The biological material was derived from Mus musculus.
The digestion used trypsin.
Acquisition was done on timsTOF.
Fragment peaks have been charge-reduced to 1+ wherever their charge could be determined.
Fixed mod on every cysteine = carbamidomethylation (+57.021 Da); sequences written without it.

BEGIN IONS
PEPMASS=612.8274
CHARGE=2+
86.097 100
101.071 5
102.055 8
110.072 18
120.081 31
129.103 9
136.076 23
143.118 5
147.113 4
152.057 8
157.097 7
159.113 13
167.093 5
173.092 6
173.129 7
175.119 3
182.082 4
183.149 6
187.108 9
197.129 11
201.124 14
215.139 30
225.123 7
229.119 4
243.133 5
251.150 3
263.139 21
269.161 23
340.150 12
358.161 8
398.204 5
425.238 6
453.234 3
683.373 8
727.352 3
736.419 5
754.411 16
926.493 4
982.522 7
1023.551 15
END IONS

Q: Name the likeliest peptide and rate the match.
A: {"EIDIAATLEHL": 0.99}

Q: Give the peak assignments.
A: 86.097 -> L/I immonium, 102.055 -> a1, 110.072 -> H immonium, 173.092 -> AT internal, 201.124 -> ID-CO internal, 215.139 -> a2, 225.123 -> b2-H2O, 229.119 -> ID internal, 243.133 -> b2, 251.150 -> y2-H2O, 269.161 -> y2, 340.150 -> b3-H2O, 358.161 -> b3, 398.204 -> y3, 453.234 -> b4-H2O, 683.373 -> y6, 754.411 -> y7, 982.522 -> y9

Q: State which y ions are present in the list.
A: y2, y3, y6, y7 and y9.